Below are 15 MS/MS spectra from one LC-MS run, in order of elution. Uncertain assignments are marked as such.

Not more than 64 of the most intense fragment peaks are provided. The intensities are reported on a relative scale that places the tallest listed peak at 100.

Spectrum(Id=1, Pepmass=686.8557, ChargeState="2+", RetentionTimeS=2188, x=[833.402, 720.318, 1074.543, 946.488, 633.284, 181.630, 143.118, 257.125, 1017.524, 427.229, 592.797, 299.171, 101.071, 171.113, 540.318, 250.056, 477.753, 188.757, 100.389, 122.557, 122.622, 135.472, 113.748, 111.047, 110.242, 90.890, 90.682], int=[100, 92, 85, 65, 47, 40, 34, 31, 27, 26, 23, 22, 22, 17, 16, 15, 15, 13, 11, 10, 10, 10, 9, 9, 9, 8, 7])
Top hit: AVQGAILSGEGNEK (confidence 0.99)
Measured neutral mass: 1371.697 Da
Termini: one end was not made by the enzyme
Annotation: y8 (833.402), y7 (720.318), y11 (1074.543), y9 (946.488), y6 (633.284), a2 (143.118), internal-QGA (257.125), y10 (1017.524), b5 (427.229), y12-H2O²⁺ (592.797), b3 (299.171), immonium Q (101.071), b2 (171.113), b6 (540.318)

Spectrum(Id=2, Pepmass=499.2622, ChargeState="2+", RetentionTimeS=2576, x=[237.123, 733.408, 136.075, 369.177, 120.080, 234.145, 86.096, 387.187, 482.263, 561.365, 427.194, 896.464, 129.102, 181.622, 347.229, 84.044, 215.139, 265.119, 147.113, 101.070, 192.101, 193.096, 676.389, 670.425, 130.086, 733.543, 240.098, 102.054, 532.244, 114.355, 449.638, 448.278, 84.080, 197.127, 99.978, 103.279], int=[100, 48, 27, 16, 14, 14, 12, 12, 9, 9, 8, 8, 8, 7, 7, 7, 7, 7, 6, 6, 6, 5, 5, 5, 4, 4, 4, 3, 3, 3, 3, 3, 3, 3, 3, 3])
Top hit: TYGDLTISK (confidence 0.99)
Measured neutral mass: 996.510 Da
Termini: one end was not made by the enzyme
Annotation: a2 (237.123), y7 (733.408), immonium Y (136.075), y2 (234.145), immonium L/I (86.096), internal-GDLT (387.187), y5 (561.365), y8 (896.464), y1-H2O (129.102), y3 (347.229), internal-LT (215.139), b2 (265.119), y1 (147.113), y6 (676.389), y1-NH3 (130.086), b5-H2O (532.244), y4 (448.278), immonium K-NH3 (84.080), internal-LT-H2O (197.127)

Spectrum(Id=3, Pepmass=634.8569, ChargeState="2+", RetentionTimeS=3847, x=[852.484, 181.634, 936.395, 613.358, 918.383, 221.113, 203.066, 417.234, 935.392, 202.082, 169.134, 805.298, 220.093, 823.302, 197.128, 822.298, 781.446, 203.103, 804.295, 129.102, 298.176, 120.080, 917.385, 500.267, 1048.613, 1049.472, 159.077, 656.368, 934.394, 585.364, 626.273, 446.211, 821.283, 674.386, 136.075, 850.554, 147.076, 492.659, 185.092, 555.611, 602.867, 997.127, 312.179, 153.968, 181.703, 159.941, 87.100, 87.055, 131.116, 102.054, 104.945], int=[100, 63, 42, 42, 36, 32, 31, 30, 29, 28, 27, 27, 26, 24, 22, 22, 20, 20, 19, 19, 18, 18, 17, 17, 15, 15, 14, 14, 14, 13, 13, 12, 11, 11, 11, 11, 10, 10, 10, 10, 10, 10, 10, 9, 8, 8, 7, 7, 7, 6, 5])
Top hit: KEEILPAAPVTT (confidence 0.80)
Measured neutral mass: 1267.699 Da
Annotation: b8 (852.484), b5 (613.358), y2 (221.113), y4 (417.234), b7 (781.446), y2-H2O (203.103), internal-PVT (298.176), b4 (500.267), b10 (1048.613), y7 (656.368), a5 (585.364), y1-H2O (102.054)

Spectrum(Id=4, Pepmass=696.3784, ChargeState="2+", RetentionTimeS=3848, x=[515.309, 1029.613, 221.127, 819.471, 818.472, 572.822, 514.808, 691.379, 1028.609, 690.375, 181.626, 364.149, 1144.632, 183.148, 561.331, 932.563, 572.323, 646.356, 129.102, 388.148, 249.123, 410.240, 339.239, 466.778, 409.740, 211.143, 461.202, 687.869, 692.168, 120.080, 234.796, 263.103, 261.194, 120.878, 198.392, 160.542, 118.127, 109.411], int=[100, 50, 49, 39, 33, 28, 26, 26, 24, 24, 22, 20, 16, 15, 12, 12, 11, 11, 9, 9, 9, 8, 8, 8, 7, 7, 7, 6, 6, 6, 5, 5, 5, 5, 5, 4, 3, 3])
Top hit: TFDPIKESIVSR (confidence 0.99)
Measured neutral mass: 1390.742 Da
Termini: one end was not made by the enzyme
Annotation: a2 (221.127), y7 (818.472), y9²⁺ (514.808), y9 (1028.609), y6 (690.375), b3 (364.149), y5 (561.331), y10²⁺ (572.323), b2 (249.123), internal-PIK (339.239), y7²⁺ (409.740), b4 (461.202), parent-NH3²⁺ (687.869), immonium F (120.080)

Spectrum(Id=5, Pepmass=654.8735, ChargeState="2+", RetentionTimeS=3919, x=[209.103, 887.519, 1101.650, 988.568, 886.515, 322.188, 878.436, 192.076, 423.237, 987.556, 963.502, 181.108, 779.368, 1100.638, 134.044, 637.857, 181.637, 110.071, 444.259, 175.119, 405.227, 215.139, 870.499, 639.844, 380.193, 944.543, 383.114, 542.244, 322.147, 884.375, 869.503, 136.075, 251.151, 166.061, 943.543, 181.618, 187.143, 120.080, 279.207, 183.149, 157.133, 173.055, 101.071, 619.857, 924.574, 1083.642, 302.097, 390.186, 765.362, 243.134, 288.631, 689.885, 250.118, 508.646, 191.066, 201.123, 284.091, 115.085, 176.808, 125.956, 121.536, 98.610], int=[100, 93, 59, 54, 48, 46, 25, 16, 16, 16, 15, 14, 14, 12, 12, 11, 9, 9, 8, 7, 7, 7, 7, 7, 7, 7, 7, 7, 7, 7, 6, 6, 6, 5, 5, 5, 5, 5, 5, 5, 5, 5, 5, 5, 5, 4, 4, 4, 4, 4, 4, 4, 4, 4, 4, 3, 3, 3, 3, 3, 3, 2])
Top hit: AHLTPPLQYIR (confidence 0.65)
Measured neutral mass: 1307.732 Da
Annotation: b2 (209.103), y7 (886.515), b3 (322.188), b4 (423.237), y8 (987.556), a2 (181.108), y9 (1100.638), immonium H (110.071), y1 (175.119), b4-H2O (405.227), immonium Y (136.075), immonium Q (101.071)

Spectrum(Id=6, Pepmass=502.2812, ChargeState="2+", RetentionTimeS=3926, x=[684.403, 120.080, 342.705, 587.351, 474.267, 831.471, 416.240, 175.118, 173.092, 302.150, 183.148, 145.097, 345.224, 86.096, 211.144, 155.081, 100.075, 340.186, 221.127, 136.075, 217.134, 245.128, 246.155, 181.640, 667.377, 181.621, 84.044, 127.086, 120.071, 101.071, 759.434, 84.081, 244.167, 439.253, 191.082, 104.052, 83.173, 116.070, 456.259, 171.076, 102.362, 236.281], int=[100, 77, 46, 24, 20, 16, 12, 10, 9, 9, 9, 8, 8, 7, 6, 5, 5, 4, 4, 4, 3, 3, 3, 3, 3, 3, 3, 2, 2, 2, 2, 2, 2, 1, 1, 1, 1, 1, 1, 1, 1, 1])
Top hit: ATFPLEVAR (confidence 0.99)
Measured neutral mass: 1002.548 Da
Termini: one end was not made by the enzyme
Annotation: y6 (684.403), immonium F (120.080), y6²⁺ (342.705), y5 (587.351), y4 (474.267), y7 (831.471), y7²⁺ (416.240), y1 (175.118), b2 (173.092), b3-H2O (302.150), internal-PL-CO (183.148), a2 (145.097), y3 (345.224), immonium L/I (86.096), internal-PL (211.144), b2-H2O (155.081), internal-PLE (340.186), internal-FP-CO (217.134), internal-FP (245.128), y2 (246.155), y6-NH3 (667.377), immonium E-H2O (84.044), internal-PLEV (439.253), y4-H2O (456.259)

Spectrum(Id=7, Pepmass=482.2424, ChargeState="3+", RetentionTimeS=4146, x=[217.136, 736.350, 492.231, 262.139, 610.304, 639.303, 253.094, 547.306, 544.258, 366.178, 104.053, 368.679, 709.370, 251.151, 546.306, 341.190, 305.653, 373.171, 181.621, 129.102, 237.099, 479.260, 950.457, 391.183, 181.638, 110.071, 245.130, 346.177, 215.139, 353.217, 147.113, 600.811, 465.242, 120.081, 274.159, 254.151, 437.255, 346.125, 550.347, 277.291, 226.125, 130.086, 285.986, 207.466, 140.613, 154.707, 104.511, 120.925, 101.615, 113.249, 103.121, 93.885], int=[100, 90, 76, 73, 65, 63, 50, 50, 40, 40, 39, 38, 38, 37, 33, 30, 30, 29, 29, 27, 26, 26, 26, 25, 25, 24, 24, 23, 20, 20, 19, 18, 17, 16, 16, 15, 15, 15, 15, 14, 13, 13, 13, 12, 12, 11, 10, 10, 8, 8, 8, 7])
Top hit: MILHDVPFTEDK (confidence 0.99)
Measured neutral mass: 1443.705 Da
Termini: one end was not made by the enzyme
Annotation: a2 (217.136), y6 (736.350), y4 (492.231), y2 (262.139), b5 (610.304), y5 (639.303), internal-HD (253.094), y9²⁺ (544.258), internal-LHD (366.178), immonium M (104.053), y6²⁺ (368.679), b6 (709.370), internal-LH (251.151), b5²⁺ (305.653), y3-H2O (373.171), y1-H2O (129.102), internal-ILHD (479.260), y8 (950.457), y3 (391.183), immonium H (110.071), b2 (245.130), internal-PFT (346.177), y1 (147.113), immonium F (120.081), internal-TED (346.125), y1-NH3 (130.086)

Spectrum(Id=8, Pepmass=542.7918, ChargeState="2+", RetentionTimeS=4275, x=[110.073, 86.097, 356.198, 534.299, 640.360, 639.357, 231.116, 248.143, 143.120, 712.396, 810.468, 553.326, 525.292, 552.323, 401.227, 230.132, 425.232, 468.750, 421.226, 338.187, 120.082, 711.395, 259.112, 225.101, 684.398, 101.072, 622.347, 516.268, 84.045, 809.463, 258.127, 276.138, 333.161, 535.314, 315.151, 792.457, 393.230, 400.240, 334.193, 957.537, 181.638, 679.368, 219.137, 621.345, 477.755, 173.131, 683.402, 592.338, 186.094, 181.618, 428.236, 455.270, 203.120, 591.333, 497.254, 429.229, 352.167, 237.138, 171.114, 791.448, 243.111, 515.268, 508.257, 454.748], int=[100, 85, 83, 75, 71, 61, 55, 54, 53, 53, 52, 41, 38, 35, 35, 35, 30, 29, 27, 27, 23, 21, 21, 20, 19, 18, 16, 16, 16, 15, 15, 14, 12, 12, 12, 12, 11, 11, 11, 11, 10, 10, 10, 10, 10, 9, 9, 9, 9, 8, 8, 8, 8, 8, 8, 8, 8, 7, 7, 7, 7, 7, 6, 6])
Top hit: QFGISPVHSI (confidence 0.99)
Measured neutral mass: 1083.569 Da
Termini: one end was not made by the enzyme
Annotation: immonium H (110.073), immonium L/I (86.097), y3 (356.198), y6 (639.357), a2 (248.143), internal-GI-CO (143.120), y5 (552.323), internal-SPVH (421.226), y3-H2O (338.187), immonium F (120.082), b7-H2O (711.395), b2-NH3 (259.112), internal-HS (225.101), a1 (101.072), immonium Q-NH3 (84.045), y8 (809.463), b2-H2O (258.127), b2 (276.138), b3 (333.161), b3-H2O (315.151), internal-PVH (334.193), y2 (219.137), y6-H2O (621.345), b4-H2O (428.236), y4 (455.270), internal-VH (237.138), internal-GI (171.114), y8-H2O (791.448), b5-H2O (515.268)

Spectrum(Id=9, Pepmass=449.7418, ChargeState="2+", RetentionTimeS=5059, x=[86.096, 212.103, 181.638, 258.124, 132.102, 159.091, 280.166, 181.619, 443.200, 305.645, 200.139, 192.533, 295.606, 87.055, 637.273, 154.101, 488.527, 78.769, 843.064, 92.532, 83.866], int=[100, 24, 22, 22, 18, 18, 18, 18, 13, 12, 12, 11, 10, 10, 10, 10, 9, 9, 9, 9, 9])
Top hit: WAANPNIL (confidence 0.60)
Measured neutral mass: 897.469 Da
Annotation: immonium L/I (86.096), internal-NP (212.103), b2 (258.124), y1 (132.102), immonium W (159.091), b4 (443.200), immonium N (87.055), b6-NH3 (637.273)

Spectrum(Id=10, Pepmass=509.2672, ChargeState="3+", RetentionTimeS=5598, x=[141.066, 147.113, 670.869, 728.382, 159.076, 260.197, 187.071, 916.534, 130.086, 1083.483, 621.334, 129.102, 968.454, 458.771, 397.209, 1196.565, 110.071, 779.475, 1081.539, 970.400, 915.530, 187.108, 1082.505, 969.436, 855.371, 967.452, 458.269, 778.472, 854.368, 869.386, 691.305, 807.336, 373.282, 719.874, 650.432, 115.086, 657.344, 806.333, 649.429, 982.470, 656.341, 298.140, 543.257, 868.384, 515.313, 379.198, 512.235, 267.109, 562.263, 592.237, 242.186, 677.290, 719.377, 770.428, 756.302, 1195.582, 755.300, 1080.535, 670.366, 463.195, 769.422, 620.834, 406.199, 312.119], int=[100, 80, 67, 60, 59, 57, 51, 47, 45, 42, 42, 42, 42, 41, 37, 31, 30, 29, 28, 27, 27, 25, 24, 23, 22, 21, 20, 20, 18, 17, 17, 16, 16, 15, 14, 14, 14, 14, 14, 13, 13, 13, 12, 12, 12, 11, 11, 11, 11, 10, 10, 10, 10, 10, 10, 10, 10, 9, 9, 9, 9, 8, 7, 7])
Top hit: ADVD(-18.01)DIHEYLLLK (confidence 0.45); else ADVDD(-18.01)IHEYLLLK (confidence 0.45)
Same sequence; the site is what is uncertain.
Measured neutral mass: 1524.780 Da
Annotation (top candidate): y1 (147.113), a2 (159.076), y2 (260.197), b2 (187.071), y1-NH3 (130.086), y1-H2O (129.102), immonium H (110.071), y7 (915.530), y7²⁺ (458.269), y6 (778.472), y3 (373.282), y5 (649.429), internal-IHEY (543.257), y2-H2O (242.186), y11²⁺ (670.366), internal-D(-18.01)DIH (463.195), y10²⁺ (620.834), internal-EYL (406.199), internal-DVD(-18.01) (312.119)

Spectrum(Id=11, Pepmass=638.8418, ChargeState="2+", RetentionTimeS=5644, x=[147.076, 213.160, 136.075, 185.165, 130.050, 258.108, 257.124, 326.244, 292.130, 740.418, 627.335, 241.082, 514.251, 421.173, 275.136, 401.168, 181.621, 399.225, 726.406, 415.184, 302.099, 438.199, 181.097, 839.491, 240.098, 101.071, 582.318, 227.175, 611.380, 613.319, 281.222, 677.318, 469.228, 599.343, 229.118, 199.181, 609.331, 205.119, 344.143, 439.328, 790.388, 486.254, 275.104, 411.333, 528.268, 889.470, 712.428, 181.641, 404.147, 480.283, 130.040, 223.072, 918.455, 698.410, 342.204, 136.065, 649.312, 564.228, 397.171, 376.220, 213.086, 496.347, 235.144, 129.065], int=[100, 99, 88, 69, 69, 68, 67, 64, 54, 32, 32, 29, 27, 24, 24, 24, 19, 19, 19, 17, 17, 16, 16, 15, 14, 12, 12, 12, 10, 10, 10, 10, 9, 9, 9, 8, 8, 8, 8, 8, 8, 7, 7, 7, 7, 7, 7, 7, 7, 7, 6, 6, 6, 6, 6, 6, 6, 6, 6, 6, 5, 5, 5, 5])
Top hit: LVLLGDEVYQQ (confidence 0.99)
Measured neutral mass: 1275.669 Da
Termini: one end was not made by the enzyme
Annotation: y1 (147.076), b2 (213.160), immonium Y (136.075), a2 (185.165), y1-NH3 (130.050), y2-NH3 (258.108), y2-H2O (257.124), b3 (326.244), internal-YQ (292.130), b7 (740.418), y3-NH3 (421.173), y2 (275.136), internal-GDEV (401.168), internal-LLGD (399.225), internal-LGDE (415.184), internal-GDE (302.099), y3 (438.199), b8 (839.491), immonium Q (101.071), internal-LL (227.175), b6 (611.380), internal-EV (229.118), internal-LL-CO (199.181), internal-DEV (344.143), b4 (439.328), a4 (411.333), a7 (712.428), b5 (496.347), y1-H2O (129.065)

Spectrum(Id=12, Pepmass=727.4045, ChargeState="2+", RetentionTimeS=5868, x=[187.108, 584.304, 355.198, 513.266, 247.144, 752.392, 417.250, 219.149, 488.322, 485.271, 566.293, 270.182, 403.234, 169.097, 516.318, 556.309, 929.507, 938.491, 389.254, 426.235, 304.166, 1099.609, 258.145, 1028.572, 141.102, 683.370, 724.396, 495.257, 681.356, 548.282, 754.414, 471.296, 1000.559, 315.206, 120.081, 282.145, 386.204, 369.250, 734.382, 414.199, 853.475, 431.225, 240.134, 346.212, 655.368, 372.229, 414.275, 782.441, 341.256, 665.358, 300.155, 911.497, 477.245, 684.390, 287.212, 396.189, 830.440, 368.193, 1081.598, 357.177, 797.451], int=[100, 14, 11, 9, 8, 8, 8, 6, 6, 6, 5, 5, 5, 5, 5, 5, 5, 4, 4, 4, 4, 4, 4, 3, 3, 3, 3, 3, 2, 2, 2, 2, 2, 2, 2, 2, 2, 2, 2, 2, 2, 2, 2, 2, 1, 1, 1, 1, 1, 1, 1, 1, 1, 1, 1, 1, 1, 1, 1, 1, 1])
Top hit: VFVGLPTTGGVAPAPA (confidence 0.99)
Measured neutral mass: 1452.794 Da
Termini: one end was not made by the enzyme
Annotation: y2 (187.108), y4 (355.198), internal-PTTGGV (513.266), b2 (247.144), internal-FVGL (417.250), a2 (219.149), a5 (488.322), internal-VGL (270.182), b4 (403.234), y2-H2O (169.097), b5 (516.318), b10 (929.507), y11 (938.491), y5 (426.235), internal-FVG (304.166), b12 (1099.609), y3 (258.145), b11 (1028.572), immonium F (120.081), internal-PTT-H2O (282.145), internal-PTTGG (414.199), y3-H2O (240.134), b3 (346.212), internal-PTT (300.155), b10-H2O (911.497), b12-H2O (1081.598), internal-PTTG (357.177), b8-H2O (797.451)

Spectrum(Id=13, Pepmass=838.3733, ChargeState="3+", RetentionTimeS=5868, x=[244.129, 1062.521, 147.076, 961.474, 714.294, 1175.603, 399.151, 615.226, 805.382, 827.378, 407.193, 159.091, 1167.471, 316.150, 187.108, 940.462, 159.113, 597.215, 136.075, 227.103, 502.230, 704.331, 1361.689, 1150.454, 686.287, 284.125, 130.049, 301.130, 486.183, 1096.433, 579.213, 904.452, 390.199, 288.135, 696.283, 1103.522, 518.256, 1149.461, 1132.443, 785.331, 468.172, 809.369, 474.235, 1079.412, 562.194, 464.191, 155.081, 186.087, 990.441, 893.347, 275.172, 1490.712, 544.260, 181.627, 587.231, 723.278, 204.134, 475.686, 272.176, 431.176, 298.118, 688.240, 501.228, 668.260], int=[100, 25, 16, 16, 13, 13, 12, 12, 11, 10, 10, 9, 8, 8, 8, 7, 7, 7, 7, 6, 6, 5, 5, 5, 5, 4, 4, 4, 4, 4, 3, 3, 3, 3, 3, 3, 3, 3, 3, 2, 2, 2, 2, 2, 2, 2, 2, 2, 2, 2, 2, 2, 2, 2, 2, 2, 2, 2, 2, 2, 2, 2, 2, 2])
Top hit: WNYDGSSTGQAPGEDSEVILYPQ (confidence 0.90)
Measured neutral mass: 2512.098 Da
Termini: one end was not made by the enzyme
Annotation: y2 (244.129), y1 (147.076), internal-PGED (399.151), internal-PGEDSE (615.226), y3 (407.193), immonium W (159.091), b11 (1167.471), internal-SEV (316.150), immonium Y (136.075), y2-NH3 (227.103), internal-PGE (284.125), y1-NH3 (130.049), b2 (301.130), internal-PGEDS (486.183), b10 (1096.433), b11-H2O (1149.461), b10-NH3 (1079.412), b4-NH3 (562.194), b3 (464.191), internal-PG (155.081), internal-GQ (186.087), b8-H2O (893.347), b6 (723.278), internal-DSEV (431.176)

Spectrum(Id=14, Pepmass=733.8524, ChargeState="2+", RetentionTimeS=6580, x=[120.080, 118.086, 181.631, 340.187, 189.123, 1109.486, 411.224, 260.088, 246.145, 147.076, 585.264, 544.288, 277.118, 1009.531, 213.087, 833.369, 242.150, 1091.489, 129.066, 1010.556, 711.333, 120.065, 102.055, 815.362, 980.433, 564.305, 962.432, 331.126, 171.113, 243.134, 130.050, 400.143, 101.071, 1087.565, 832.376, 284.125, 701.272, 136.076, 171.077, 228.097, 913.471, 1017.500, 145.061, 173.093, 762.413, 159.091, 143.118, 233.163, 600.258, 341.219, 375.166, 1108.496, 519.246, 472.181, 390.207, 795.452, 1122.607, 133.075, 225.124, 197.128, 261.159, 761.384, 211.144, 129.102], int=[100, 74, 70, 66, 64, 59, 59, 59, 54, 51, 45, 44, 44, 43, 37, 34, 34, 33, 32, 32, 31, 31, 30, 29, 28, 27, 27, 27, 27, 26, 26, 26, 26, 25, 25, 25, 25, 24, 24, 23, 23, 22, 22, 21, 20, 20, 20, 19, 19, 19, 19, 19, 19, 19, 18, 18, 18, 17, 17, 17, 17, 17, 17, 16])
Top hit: SGDASATELFELGAV (confidence 0.99)
Measured neutral mass: 1465.690 Da
Termini: one end was not made by the enzyme
Annotation: immonium F (120.080), y1 (118.086), y2 (189.123), b3 (260.088), y3 (246.145), internal-LGA (242.150), immonium E (102.055), b4 (331.126), y2-H2O (171.113), b5-H2O (400.143), b9 (832.376), b8-H2O (701.272), b2 (145.061), y4-H2O (341.219), b11 (1108.496), internal-ELFE (519.246)

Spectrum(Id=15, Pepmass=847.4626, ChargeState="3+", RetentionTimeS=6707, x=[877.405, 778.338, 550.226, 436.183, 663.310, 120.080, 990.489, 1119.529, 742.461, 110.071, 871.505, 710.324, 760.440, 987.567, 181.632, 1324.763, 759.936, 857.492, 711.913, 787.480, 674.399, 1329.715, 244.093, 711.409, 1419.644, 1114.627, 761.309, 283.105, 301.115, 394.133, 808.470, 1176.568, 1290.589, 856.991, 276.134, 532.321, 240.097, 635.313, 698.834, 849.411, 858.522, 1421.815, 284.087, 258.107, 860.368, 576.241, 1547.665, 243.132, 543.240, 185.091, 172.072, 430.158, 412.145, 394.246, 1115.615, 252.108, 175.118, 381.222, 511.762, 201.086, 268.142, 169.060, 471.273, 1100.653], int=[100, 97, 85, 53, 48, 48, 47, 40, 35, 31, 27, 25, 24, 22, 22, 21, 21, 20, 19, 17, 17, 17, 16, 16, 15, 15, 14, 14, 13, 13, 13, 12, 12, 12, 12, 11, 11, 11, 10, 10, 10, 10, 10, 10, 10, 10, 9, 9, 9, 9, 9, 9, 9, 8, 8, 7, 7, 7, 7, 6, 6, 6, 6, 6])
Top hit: SSPSPVTATPPPPPLGSVEPLPLFR (confidence 0.90)
Measured neutral mass: 2539.366 Da
Termini: one end was not made by the enzyme
Annotation: immonium F (120.080), y6 (742.461), y7 (871.505), y14²⁺ isotope (760.440), y12 (1324.763), y14²⁺ (759.936), y16²⁺ isotope (857.492), y13²⁺ isotope (711.913), y13²⁺ (711.409), y10 (1114.627), y15²⁺ (808.470), y16²⁺ (856.991), y4 (532.321), y13 (1421.815), y1 (175.118)

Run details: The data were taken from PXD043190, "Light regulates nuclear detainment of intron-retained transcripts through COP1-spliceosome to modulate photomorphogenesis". The origin of the sample is Arabidopsis thaliana. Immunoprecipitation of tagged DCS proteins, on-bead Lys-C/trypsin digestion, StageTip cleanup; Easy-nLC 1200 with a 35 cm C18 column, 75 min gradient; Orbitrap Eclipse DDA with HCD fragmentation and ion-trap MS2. Conditions of this sample: genotype: DCS2 overexpression (YFP tag); treatment: immunoprecipitation bait DCS2 (YFP tag). Proteins were proteolysed with trypsin. Fragmentation type: HCD.